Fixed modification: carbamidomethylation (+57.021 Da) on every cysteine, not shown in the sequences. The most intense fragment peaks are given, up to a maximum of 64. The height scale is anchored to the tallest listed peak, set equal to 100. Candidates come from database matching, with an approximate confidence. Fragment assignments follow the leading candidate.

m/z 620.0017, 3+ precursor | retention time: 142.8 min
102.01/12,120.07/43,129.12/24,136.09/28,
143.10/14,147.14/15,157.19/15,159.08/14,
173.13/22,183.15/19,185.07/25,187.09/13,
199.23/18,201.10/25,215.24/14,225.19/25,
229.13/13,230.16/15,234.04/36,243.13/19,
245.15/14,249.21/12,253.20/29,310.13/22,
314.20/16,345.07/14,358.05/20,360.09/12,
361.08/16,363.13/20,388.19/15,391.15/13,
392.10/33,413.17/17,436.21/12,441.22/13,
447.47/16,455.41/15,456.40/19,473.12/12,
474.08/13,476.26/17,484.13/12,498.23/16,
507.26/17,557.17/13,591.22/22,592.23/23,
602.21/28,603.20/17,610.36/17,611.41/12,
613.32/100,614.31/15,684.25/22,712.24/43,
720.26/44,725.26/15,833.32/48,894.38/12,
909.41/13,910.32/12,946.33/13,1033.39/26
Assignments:
147.14 → y1
225.19 → a2
234.04 → y2
253.20 → b2
310.13 → b3
345.07 → y3-18
363.13 → y3
413.17 → b8^2+ or a4
441.22 → b4
476.26 → y4
498.23 → b5
591.22 → y5
613.32 → b6
614.31 → b6 isotope
684.25 → a7
712.24 → b7
720.26 → y6
833.32 → y7
894.38 → b9-18
1033.39 → y9
Suggested sequence: (+26)-ILGMGDVLSLIEDIESK (90%)
Theoretical neutral mass: 1856.9805 Da
Intensity explained: 42%
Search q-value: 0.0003
Precursor neutral mass: 1856.983 Da
Stretches of unproven order: I1-L2, S9-L10

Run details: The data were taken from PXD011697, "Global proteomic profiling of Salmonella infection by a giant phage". organism=Salmonella phage SPN3US. Recorded for this sample: material: cells; medium: M9CA medium with glucose. Peptides were produced with trypsin as the protease. Spectra were acquired on Orbitrap Fusion Lumos. Low-resolution MS/MS; allow 0.5 m/z on fragment masses.